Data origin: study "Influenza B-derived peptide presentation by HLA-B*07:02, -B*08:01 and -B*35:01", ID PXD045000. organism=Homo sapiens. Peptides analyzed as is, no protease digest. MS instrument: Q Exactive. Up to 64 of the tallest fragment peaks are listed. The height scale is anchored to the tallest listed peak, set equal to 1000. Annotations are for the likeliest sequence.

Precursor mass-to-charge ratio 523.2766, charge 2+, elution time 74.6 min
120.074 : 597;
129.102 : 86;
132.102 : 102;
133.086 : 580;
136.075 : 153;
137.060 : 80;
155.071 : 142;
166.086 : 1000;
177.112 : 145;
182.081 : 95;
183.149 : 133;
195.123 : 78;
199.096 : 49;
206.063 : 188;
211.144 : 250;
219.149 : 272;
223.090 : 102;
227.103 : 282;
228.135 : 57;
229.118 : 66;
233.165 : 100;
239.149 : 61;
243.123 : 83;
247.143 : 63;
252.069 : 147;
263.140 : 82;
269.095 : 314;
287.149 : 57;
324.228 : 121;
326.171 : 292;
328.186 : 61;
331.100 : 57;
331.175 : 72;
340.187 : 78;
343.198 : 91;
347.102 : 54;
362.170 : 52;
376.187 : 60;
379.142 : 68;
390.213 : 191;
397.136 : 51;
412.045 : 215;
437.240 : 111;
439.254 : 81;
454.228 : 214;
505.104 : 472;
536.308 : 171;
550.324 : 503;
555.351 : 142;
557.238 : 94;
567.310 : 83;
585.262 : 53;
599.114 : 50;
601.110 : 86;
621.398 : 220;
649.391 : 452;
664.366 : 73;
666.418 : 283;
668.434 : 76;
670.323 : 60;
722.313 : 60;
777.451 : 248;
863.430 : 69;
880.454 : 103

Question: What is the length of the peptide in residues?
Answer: Its length is 9 residues.

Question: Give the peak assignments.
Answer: 166.086 -> y(1); 269.095 -> y(2); 722.313 -> y(6); 211.144 -> b(2); 324.228 -> b(3); 550.324 -> b(5); 649.391 -> b(6); 777.451 -> b(7); 880.454 -> b(8); 379.142 -> y(3)-H2O; 863.430 -> b(8)-NH3; 183.149 -> a(2); 621.398 -> a(6); 326.171 -> internal-PEV; 340.187 -> internal-LPE; 437.240 -> internal-PLPE; 439.254 -> internal-LPEV; 454.228 -> internal-PEVQ; 536.308 -> internal-PLPEV; 557.238 -> internal-PEVQC; 664.366 -> internal-PLPEVQ

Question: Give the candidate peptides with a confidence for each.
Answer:
- LPLPEVQCF (99%)

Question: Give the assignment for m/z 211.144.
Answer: The ion at m/z 211.144 is b(2), corresponding to the first 2 residues (LP), charge 1+.

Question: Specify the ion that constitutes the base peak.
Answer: The ion y(1) accounts for m/z 166.086: the last residue (F), charge 1+.

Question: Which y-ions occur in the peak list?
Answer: y1, y2 and y6.

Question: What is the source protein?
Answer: Cytokine receptor common subunit gamma (IL2RG, P31785), residues 55 to 63.